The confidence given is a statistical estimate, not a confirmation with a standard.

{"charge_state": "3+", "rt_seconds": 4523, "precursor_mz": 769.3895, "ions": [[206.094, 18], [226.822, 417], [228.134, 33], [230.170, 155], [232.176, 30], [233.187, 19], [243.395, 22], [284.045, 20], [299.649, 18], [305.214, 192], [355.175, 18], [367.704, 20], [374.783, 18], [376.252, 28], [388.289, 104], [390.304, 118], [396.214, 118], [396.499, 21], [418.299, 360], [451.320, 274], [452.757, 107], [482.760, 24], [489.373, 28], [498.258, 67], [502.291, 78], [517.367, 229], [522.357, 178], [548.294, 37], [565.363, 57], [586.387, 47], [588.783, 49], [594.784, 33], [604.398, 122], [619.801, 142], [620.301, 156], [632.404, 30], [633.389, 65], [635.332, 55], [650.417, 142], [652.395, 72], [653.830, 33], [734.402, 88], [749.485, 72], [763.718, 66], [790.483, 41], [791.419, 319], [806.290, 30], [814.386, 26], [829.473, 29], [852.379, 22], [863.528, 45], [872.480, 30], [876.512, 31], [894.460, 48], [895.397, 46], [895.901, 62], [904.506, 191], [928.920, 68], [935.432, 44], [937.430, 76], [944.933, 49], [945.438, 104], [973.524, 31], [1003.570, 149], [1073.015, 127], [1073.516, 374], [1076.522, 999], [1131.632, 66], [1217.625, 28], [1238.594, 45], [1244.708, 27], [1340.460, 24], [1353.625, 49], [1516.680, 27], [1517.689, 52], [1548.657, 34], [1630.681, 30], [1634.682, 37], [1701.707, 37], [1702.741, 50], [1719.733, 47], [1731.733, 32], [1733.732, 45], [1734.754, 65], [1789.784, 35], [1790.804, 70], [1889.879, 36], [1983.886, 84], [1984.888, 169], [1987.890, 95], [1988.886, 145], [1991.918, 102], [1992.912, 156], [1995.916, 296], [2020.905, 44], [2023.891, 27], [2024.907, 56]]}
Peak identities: y1 +K[TMTpro] (451.320) | y2 +N (565.363) | y3 +S (652.395) | y5 +GY (872.480) | y6 +T (973.524) | y8 +NE[Cation:Na] (1238.594) | y8^2 (619.801) | y9 +D (1353.625) | y10 +Y (1516.680) | y12 +SW (1789.784) | y12^2 (895.397) | y13^2 +V (944.933) | b1 +[TMTpro]-L (418.299) | b2 +V (517.367) | b3 +S (604.398) | b4 +W (790.483) | b3-H2O (586.387) | a1 (390.304) | a2 (489.373) | prec-NH3^3 (763.718) | whole tag (305.214) | y8^2 iso1 (620.301) | y12^2 iso1 (895.901) | y13^2 iso1 (945.438)
Peptide call: [TMTpro]-LVSWYDNETGYSNK[TMTpro] with a sodium ion in place of a proton (+21.982 Da); the site is not settled
Probability correct: 0.90
Neutral mass: 2305.147 Da

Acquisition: The proteins underwent trypsin digestion. MS/MS acquired on Orbitrap Fusion Lumos.